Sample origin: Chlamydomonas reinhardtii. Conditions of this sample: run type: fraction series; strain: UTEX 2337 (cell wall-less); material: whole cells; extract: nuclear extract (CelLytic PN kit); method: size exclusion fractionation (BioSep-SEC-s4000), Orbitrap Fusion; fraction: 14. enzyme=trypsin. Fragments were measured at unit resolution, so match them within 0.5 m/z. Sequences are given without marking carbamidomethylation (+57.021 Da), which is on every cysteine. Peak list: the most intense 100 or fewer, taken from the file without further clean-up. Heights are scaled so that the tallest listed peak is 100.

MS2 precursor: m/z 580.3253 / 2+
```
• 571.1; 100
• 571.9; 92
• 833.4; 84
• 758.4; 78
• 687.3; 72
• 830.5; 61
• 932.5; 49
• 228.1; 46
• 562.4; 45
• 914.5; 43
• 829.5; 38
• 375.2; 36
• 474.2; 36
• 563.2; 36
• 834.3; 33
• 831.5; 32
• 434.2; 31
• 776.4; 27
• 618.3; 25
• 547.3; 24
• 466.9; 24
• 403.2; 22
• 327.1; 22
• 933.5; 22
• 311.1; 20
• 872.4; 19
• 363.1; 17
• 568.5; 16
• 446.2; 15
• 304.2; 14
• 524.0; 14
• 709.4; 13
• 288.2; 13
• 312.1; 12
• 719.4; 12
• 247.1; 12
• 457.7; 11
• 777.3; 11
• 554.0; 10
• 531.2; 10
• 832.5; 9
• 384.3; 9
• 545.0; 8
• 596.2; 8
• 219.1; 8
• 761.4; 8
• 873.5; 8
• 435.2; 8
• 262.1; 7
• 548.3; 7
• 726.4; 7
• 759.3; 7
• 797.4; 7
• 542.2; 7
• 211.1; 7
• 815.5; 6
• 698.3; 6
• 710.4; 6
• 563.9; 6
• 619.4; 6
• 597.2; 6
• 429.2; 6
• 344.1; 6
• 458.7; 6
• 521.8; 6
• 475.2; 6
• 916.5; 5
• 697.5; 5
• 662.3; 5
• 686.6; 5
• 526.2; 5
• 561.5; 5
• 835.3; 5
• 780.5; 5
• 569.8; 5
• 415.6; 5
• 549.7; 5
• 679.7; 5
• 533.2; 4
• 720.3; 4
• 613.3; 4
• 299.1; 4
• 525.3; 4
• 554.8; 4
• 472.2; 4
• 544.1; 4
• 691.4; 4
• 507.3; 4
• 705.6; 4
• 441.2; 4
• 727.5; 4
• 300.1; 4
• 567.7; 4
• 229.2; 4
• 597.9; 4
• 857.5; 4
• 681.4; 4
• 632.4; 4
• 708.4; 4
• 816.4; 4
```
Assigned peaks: [(571.1, "precursor-H2O(2+)"), (833.4, "y9"), (932.5, "y10"), (228.1, "b2"), (834.3, "y9+i"), (434.2, "y4"), (776.4, "y8"), (618.3, "y6"), (547.3, "y5"), (466.9, "y10(2+)"), (327.1, "b3"), (933.5, "y10+i"), (363.1, "y3"), (524.0, "y11(2+)"), (709.4, "b8-NH3"), (719.4, "y7"), (777.3, "y8+i"), (384.3, "b4"), (596.2, "b7-NH3"), (435.2, "y4+i"), (262.1, "y2"), (548.3, "y5+i"), (726.4, "b8"), (797.4, "b9"), (542.2, "b6"), (211.1, "b2-NH3"), (815.5, "y9-H2O"), (710.4, "b8-NH3+i"), (619.4, "y6+i"), (720.3, "y7+i"), (613.3, "b7"), (441.2, "b5"), (727.5, "b8+i"), (708.4, "b8-H2O")]
Potential peptides:
#1 LNVGGTALATSR: 99%
PTMs: none
Formula: C48H86N16O17
Calculated monoisotopic mass: 1158.6357 Da
Precursor mass error: +0.3 ppm
Matched intensity: 41%
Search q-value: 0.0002
Source protein: Potassium channel tetramerisation-type BTB domain-containing protein (CHLRE_16g679876v5, A0A2K3CU14)
Position in protein: 108-119
Observed mass: 1158.636 Da
Stretches of unproven order: S11-R12